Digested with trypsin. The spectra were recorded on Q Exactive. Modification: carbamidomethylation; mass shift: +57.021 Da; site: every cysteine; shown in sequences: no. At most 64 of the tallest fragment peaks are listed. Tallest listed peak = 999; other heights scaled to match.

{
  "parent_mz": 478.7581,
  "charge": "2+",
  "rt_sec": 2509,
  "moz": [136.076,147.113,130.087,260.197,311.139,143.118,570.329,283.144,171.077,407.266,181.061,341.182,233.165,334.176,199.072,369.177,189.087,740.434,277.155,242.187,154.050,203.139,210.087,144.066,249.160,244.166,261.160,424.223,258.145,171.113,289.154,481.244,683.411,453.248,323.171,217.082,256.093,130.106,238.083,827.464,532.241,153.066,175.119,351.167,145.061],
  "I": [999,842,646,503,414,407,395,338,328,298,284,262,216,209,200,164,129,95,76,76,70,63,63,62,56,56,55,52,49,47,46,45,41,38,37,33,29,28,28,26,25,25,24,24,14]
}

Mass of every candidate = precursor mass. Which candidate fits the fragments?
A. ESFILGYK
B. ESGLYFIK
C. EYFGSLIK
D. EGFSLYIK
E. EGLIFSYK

Option: B; peptide: ESGLYFIK. Totals of matched b and y ions: 4 for A, 8 for B, 3 for C, 3 for D and 2 for E.

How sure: high, 99%
Fragment ions: 130.09: y1-NH3 | 136.08: imm. Y | 143.12: internal-GL-CO | 145.06: internal-SG | 147.11: y1 | 171.11: internal-GL | 189.09: a2 | 199.07: b2-H2O | 217.08: b2 | 233.17: internal-FI-CO | 242.19: y2-H2O | 256.09: b3-H2O | 258.15: internal-SGL | 260.20: y2 | 261.16: internal-FI | 277.16: y4-NH3++ | 283.14: internal-YF-CO | 311.14: internal-YF | 334.18: internal-GLY | 369.18: b4-H2O | 407.27: y3 | 424.22: internal-LYF | 481.24: internal-GLYF | 532.24: b5-H2O | 570.33: y4 | 683.41: y5 | 740.43: y6 | 827.46: y7